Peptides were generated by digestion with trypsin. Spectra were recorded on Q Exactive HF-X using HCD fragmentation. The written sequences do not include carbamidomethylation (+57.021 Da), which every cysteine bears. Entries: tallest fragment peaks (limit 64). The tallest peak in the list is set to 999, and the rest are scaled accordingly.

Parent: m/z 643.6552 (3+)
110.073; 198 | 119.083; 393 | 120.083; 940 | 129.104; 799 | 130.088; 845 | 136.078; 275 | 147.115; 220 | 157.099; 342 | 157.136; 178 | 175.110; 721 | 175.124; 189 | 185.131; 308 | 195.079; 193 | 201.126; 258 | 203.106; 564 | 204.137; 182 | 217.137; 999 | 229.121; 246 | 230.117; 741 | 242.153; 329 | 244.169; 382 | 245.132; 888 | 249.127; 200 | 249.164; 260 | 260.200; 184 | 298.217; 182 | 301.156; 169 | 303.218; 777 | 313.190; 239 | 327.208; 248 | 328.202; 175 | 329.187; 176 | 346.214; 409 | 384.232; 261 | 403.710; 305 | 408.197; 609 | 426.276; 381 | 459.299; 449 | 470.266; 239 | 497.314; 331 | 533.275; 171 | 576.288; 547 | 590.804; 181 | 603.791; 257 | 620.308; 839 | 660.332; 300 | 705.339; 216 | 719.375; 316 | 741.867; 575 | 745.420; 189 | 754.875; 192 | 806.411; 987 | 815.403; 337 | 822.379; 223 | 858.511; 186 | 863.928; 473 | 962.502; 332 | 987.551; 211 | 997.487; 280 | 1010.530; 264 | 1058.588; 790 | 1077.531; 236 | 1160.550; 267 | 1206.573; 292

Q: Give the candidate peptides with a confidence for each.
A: TTPFYIEDGVSVSDDKR
P(correct): 99%
Runners-up: n/a

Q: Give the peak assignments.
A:
immonium F 120.08
immonium Y 136.08
a2 175.11
y1 175.12
b2 203.11
y2 303.22
y7++ 403.71
int. PFY 408.20
y4 533.28
y15+++ 576.29
y11++ 603.79
y5 620.31
y12++ 660.33
y6 719.38
y13++ 741.87
y7 806.41
y14++ 815.40
y15++ 863.93
y9 962.50
y10 1077.53
y11 1206.57
Likely co-fragmented peptide: TQAELDQLELK/2 at m/z 644.35, with y1 147.12, b2 230.12, y2 260.20, b3 301.16, y6 745.42, y8 987.55, y9 1058.59